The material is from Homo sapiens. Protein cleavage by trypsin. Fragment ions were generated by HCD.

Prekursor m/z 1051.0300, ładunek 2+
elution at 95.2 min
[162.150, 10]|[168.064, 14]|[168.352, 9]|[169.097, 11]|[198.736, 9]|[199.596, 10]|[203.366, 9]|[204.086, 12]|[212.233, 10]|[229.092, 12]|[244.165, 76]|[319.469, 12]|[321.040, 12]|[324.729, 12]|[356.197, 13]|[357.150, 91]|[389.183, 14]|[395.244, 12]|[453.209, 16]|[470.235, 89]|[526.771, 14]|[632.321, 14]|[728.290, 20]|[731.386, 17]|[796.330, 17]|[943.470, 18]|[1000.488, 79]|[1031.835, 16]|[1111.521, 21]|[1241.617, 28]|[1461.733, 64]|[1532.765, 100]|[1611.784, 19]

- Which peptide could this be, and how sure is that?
  NNQLVAGYLQGPN(deam)VNLEEK
Confidence: 99%
Close rivals: none

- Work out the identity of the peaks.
  b2 229.092
b3 357.150
b4-NH3 453.209
b4 470.235
y5 632.321
y6 731.386
y8 943.470
y9 1000.488
y10-NH3 1111.521
y11 1241.617
y13 1461.733
y14 1532.765

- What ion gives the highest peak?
  The peak at m/z 1532.765 is y14: the last 14 residues (AGYLQGPNVNLEEK), charge 1+.

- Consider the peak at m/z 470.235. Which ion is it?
  The annotation at m/z 470.235 is b4, which stands for the first 4 residues (NNQL), charge 1+.

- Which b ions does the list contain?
  b2, b3 and b4.